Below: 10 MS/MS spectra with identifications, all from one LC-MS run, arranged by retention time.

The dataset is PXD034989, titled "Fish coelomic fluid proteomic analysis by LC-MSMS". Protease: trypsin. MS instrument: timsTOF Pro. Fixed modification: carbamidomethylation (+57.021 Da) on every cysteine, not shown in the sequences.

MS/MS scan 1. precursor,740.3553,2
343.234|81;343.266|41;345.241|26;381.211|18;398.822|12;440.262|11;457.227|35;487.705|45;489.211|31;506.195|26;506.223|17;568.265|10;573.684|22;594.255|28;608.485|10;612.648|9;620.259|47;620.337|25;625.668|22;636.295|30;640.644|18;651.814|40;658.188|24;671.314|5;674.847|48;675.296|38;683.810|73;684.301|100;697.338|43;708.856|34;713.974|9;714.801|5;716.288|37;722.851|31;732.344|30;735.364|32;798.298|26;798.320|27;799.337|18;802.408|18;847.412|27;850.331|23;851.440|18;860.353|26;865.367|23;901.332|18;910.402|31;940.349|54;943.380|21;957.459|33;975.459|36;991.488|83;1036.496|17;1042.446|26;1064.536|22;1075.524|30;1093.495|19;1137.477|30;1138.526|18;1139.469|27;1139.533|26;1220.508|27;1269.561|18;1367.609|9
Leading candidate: IPMM[+15.9949]QQDNYPVK
Probability correct: 0.95
Also possible: none
Peak annotations:
| m/z | ion |
|---|---|
| 343.234 | y3+ |
| 620.337 | y5+ |
| 735.364 | y6+ |
| 991.488 | y8+ |
| 1138.526 | y9+ |
| 1269.561 | y10+ |
| 683.810 | y11++ |
| 489.211 | b4+ |
| 860.353 | b7+ |
| 1137.477 | b9+ |
| 651.814 | y11-CH4SO++ |
| 675.296 | y11-NH3++ |
| 910.402 | b8-CH4SO+ |
| 1139.533 | y9+ 13C |

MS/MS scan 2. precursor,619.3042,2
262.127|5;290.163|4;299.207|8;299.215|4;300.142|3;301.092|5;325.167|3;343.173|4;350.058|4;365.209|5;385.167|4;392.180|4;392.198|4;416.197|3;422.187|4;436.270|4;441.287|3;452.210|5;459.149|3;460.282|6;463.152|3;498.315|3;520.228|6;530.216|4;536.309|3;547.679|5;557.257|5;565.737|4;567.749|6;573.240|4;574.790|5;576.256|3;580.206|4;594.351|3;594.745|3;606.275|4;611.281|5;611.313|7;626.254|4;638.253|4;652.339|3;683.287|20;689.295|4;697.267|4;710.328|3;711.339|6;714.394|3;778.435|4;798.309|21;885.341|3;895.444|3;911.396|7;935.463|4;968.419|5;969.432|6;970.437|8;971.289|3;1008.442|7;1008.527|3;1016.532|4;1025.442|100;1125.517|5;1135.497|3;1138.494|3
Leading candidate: LVGGLDYCQGR
Probability correct: 0.99
Also possible: none
Peak annotations:
| m/z | ion |
|---|---|
| 520.228 | y4+ |
| 683.287 | y5+ |
| 798.309 | y6+ |
| 911.396 | y7+ |
| 968.419 | y8+ |
| 1025.442 | y9+ |
| 343.173 | y3-NH3+ |
| 392.180 | int(LDY) |

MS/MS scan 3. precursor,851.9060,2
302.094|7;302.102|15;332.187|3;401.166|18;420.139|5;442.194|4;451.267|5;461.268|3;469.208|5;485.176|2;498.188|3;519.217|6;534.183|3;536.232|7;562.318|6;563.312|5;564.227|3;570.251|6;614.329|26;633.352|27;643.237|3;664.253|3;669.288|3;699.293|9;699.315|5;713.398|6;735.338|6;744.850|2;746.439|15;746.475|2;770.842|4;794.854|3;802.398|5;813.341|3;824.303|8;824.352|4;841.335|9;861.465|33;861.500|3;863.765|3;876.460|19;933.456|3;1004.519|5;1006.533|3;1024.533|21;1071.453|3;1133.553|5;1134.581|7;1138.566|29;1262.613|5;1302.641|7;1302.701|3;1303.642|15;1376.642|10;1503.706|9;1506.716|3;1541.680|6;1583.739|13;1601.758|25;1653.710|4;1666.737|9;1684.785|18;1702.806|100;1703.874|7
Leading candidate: TPQDQEQYVYLYR
Probability correct: 0.99
Also possible: none
Peak annotations:
| m/z | ion |
|---|---|
| 451.267 | y3+ |
| 614.329 | y4+ |
| 713.398 | y5+ |
| 876.460 | y6+ |
| 1004.519 | y7+ |
| 1133.553 | y8+ |
| 1376.642 | y10+ |
| 1601.758 | y12+ |
| 442.194 | b4+ |
| 570.251 | b5+ |
| 699.293 | b6+ |
| 1583.739 | y12-H2O+ |
| 1702.806 | prec+ |
Likely co-fragmented peptide: GDEVYNYDIATQSVK, 2+, precursor 851.40. Ions: b4+ 401.166, y4+ 461.268, y5+ 562.318, b5+ 564.227, y6+ 633.352, y7+ 746.439, b7+ 841.335, y8+ 861.465, y9+ 1024.533, y10+ 1138.566

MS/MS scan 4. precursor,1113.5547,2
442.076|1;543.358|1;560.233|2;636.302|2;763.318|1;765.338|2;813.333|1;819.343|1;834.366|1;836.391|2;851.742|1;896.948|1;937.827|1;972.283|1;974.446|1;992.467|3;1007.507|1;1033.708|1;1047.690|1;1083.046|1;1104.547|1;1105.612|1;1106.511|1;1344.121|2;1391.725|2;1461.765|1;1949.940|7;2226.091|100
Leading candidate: YITGSNEAGVNIDM[+15.9949]TTPVTVK
Probability correct: 0.90
Also possible: none
Peak annotations:
| m/z | ion |
|---|---|
| 543.358 | y5+ |
| 1007.507 | y9+ |
| 1461.765 | y14+ |
| 1949.940 | y19+ |
| 636.302 | b6+ |
| 765.338 | b7+ |
| 836.391 | b8+ |
| 992.467 | b10+ |
| 1106.511 | b11+ |
| 819.343 | b8-NH3+ |
| 974.446 | b10-H2O+ |
| 1104.547 | prec-H2O++ |
| 2226.091 | prec+ |

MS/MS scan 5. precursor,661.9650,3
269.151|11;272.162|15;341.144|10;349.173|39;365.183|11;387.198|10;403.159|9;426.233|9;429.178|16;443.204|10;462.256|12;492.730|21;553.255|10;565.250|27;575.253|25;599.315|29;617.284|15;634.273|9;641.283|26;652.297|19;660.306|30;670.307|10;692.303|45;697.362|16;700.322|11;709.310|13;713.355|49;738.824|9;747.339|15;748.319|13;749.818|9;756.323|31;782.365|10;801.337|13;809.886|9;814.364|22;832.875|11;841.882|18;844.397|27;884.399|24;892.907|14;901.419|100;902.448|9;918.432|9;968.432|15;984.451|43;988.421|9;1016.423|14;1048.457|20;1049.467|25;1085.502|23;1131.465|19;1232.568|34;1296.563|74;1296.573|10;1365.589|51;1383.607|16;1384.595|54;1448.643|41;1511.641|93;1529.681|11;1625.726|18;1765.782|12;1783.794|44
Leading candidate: AETGLESFTM[+15.9949]GMNHLSDK
Probability correct: 0.99
Also possible: none
Peak annotations:
| m/z | ion |
|---|---|
| 349.173 | y3+ |
| 462.256 | y4+ |
| 599.315 | y5+ |
| 713.355 | y6+ |
| 844.397 | y7+ |
| 901.419 | y8+ |
| 1048.457 | y9+ |
| 575.253 | y10++ |
| 1296.573 | y11+ |
| 1383.607 | y12+ |
| 692.303 | y12++ |
| 1625.726 | y14+ |
| 841.882 | y15++ |
| 1783.794 | y16+ |
| 884.399 | y8-NH3+ |
| 984.451 | y9-CH4SO+ |
| 1085.502 | y10-CH4SO+ |
| 1232.568 | y11-CH4SO+ |
| 1365.589 | y12-H2O+ |
| 660.306 | y12-CH4SO++ |
| 1448.643 | y13-CH4SO+ |
| 748.319 | y13-NH3++ |
| 809.886 | y15-CH4SO++ |
| 832.875 | y15-H2O++ |
| 1765.782 | y16-H2O+ |
| 341.144 | b4-H2O+ |
| 670.307 | b7-H2O+ |
| 918.432 | b9-H2O+ |
| 272.162 | int(TGL) |
| 1049.467 | y9+ 13C |

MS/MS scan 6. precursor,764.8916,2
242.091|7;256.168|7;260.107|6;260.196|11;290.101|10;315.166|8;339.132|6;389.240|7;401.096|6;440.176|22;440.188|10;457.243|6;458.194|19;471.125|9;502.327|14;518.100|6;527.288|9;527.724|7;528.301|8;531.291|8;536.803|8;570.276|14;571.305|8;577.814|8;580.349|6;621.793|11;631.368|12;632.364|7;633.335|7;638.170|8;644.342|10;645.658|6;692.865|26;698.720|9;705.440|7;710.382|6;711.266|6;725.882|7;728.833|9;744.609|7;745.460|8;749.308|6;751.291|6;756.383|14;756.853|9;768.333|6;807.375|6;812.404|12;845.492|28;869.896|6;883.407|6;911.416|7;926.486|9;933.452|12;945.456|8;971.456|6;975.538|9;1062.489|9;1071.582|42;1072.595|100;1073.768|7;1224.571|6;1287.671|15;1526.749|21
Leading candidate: SGPDTPETIELEIK
Probability correct: 0.99
Also possible: none
Peak annotations:
| m/z | ion |
|---|---|
| 260.196 | y2+ |
| 389.240 | y3+ |
| 502.327 | y4+ |
| 631.368 | y5+ |
| 845.492 | y7+ |
| 1071.582 | y9+ |
| 1287.671 | y11+ |
| 644.342 | y11++ |
| 692.865 | y12++ |
| 458.194 | b5+ |
| 527.288 | y9-H2O++ |
| 577.814 | y10-H2O++ |
| 339.132 | b4-H2O+ |
| 440.176 | b5-H2O+ |
| 756.383 | prec-NH3++ |
| 570.276 | int(PETIE) |

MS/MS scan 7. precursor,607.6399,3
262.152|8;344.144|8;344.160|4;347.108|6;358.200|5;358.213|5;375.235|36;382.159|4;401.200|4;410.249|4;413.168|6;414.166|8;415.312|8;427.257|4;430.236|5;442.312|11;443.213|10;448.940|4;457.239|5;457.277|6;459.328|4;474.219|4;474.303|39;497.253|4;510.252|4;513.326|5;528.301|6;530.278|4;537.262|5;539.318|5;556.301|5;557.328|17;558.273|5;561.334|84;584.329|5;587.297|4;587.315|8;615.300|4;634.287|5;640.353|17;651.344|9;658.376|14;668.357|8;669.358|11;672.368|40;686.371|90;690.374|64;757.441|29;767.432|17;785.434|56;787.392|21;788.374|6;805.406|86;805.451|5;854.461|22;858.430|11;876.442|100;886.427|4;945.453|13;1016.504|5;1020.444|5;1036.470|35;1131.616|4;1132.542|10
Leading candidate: KTLVDEVCADESVLSR
Probability correct: 0.99
Also possible: none
Peak annotations:
| m/z | ion |
|---|---|
| 262.152 | y2+ |
| 375.235 | y3+ |
| 474.303 | y4+ |
| 561.334 | y5+ |
| 690.374 | y6+ |
| 805.406 | y7+ |
| 876.442 | y8+ |
| 1036.470 | y9+ |
| 557.328 | b5+ |
| 686.371 | b6+ |
| 785.434 | b7+ |
| 1016.504 | b9+ |
| 358.213 | y3-NH3+ |
| 457.277 | y4-NH3+ |
| 672.368 | y6-H2O+ |
| 787.392 | y7-H2O+ |
| 788.374 | y7-NH3+ |
| 858.430 | y8-H2O+ |
| 539.318 | b5-H2O+ |
| 668.357 | b6-H2O+ |
| 767.432 | b7-H2O+ |
| 658.376 | a6+ |
| 757.441 | a7+ |
| 344.144 | int(VDE) |
| 443.213 | int(VDEV) |

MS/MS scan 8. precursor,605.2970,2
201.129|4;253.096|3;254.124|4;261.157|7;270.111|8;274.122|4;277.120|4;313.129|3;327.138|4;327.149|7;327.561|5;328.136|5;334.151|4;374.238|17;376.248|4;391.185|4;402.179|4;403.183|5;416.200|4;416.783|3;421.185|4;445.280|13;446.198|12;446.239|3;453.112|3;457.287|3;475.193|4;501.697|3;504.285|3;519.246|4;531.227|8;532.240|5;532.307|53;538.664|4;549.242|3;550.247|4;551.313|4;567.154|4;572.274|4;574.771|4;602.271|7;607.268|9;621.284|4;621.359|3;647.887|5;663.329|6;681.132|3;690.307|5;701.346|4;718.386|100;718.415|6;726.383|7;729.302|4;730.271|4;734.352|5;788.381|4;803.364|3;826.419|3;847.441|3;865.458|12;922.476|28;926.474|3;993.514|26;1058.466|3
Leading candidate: ESAGFWSALGGK
Probability correct: 0.99
Also possible: none
Peak annotations:
| m/z | ion |
|---|---|
| 261.157 | y3+ |
| 374.238 | y4+ |
| 445.280 | y5+ |
| 532.307 | y6+ |
| 718.386 | y7+ |
| 865.458 | y8+ |
| 922.476 | y9+ |
| 993.514 | y10+ |
| 847.441 | y8-H2O+ |
| 270.111 | b3-H2O+ |
| 421.185 | int(FWS) |

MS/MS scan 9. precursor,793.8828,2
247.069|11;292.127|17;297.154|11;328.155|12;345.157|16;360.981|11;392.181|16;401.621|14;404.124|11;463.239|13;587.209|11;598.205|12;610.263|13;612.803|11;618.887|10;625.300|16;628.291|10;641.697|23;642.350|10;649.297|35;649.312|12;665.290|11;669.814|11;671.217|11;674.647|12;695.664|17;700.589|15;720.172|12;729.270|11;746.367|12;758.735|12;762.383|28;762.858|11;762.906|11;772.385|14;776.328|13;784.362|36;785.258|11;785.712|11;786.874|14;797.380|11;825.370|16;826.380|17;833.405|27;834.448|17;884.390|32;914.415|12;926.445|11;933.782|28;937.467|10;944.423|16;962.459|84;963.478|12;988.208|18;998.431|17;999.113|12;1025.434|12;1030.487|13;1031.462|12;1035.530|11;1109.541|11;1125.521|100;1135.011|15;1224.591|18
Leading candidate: GFSAVYEAICGGEVK
Probability correct: 0.99
Also possible: none
Peak annotations:
| m/z | ion |
|---|---|
| 649.297 | y6+ |
| 762.383 | y7+ |
| 833.405 | y8+ |
| 962.459 | y9+ |
| 1125.521 | y10+ |
| 1224.591 | y11+ |
| 612.803 | y11++ |
| 292.127 | b3+ |
| 625.300 | b6+ |
| 825.370 | b8+ |
| 345.157 | b4-H2O+ |
| 797.380 | a8+ |
| 392.181 | int(VYE) |
| 404.124 | int(CGGE) |

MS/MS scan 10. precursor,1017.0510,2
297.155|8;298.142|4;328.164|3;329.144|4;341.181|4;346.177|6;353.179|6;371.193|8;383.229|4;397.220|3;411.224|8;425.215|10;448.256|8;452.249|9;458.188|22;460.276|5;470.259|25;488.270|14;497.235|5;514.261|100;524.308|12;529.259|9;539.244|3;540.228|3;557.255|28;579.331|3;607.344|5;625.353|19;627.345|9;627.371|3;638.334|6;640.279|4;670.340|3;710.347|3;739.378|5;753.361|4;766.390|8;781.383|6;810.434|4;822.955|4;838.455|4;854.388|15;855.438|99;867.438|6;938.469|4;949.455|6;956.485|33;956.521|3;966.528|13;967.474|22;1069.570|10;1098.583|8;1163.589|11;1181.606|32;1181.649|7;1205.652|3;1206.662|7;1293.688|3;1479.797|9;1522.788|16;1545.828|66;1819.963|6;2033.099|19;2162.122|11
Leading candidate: TISSVPVGSPLTLAFDPGFK
Probability correct: 0.90
Also possible: none
Peak annotations:
| m/z | ion |
|---|---|
| 448.256 | y4+ |
| 710.347 | y6+ |
| 781.383 | y7+ |
| 1205.652 | y11+ |
| 1545.828 | y15+ |
| 822.955 | y16++ |
| 966.528 | y19++ |
| 488.270 | b5+ |
| 638.334 | y12-NH3++ |
| 371.193 | b4-H2O+ |
| 470.259 | b5-H2O+ |
| 810.434 | b9-H2O+ |
| 460.276 | a5+ |
| 2033.099 | prec+ |